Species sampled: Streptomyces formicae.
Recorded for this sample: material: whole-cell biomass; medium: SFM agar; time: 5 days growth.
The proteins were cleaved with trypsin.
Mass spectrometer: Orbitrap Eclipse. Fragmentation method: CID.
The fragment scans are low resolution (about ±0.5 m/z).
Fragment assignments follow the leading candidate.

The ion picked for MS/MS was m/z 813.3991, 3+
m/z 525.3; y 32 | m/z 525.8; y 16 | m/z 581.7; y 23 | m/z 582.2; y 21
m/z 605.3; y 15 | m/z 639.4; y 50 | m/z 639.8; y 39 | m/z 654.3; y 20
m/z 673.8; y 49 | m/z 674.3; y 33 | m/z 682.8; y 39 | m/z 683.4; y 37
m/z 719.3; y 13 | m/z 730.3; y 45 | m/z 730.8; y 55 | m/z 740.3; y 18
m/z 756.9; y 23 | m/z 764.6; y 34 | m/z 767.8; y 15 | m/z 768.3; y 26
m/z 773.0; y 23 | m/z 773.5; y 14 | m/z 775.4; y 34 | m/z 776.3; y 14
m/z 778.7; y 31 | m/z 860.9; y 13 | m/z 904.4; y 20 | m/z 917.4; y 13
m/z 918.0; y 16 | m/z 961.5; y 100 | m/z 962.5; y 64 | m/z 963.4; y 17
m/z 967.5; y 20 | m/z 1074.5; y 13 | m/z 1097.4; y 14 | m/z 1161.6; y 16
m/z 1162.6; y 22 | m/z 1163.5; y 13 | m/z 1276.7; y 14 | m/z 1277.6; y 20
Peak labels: b6 2+ at 525.3 | b7 2+ or y11 2+ at 581.7 | y5 at 605.3 | b3 at 654.3 | y18 3+ or b9-H2O 2+ at 673.8 | b9 2+ at 682.8 | b10-H2O 2+ at 730.3 | b11 2+ at 768.3 | b4-H2O at 773.5 | y7 at 775.4 | y7 isotope at 776.3 | b13 2+ at 860.9 | y8 at 904.4 | b14 2+ at 917.4 | y9 at 961.5 | y9 isotope at 962.5 | y10 at 1074.5 | b17 2+ at 1097.4 | y11 at 1161.6 | b7 at 1162.6 | b7 isotope at 1163.5 | y12 at 1276.7 | b8 at 1277.6
Interpretation: [TMTpro]-DAYHEELDSIGEGLVEMAR
Confidence: 99%
Modifications: a TMTpro tag on the N-terminus | Elemental formula: C98[13C]7H165N25[15N]2O37S | Matched intensity: 58% | Observed mass: 2437.175 Da